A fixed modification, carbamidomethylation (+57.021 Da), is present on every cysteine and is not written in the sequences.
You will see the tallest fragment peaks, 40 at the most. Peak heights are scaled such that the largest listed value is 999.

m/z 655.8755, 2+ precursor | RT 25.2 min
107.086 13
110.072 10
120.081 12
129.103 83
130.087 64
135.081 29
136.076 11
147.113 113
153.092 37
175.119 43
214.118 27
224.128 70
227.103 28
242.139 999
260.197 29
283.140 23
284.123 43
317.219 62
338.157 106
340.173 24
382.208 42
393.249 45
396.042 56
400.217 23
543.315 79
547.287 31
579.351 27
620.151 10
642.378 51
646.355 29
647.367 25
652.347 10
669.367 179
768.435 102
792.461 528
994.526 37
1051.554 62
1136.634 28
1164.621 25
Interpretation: RAGVVADVPEGLK
Estimated confidence: high
Theoretical neutral mass: 1309.7354 Da
Matched intensity: 31%
Bonds covered: 5 of 12
Observed mass: 1309.736 Da
Assignments:
107.086 13 unknown
110.072 10 unknown
120.081 12 unknown
129.103 83 y(1)-18
130.087 64 y(1)-17
135.081 29 unknown
136.076 11 unknown
147.113 113 y(1)
153.092 37 unknown
175.119 43 unknown
214.118 27 unknown
224.128 70 unknown
227.103 28 unknown
242.139 999 unknown
260.197 29 y(2)
283.140 23 unknown
284.123 43 int(PEG)
317.219 62 y(3)
338.157 106 unknown
340.173 24 unknown
382.208 42 unknown
393.249 45 unknown
396.042 56 unknown
400.217 23 unknown
543.315 79 y(5)
547.287 31 unknown
579.351 27 unknown
620.151 10 unknown
642.378 51 y(6)
646.355 29 unknown
647.367 25 parent-17^2+
652.347 10 b(7)-17
669.367 179 b(7)
768.435 102 b(8)
792.461 528 unknown
994.526 37 b(10)
1051.554 62 b(11)
1136.634 28 y(12)-18
1164.621 25 b(12)

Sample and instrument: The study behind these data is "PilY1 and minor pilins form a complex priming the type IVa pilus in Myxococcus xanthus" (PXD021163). The sample was sourced from Myxococcus xanthus DK 1622. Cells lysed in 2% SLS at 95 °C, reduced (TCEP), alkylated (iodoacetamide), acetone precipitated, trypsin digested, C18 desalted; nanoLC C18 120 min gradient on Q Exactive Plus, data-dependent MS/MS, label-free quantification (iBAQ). The proteins underwent trypsin digestion.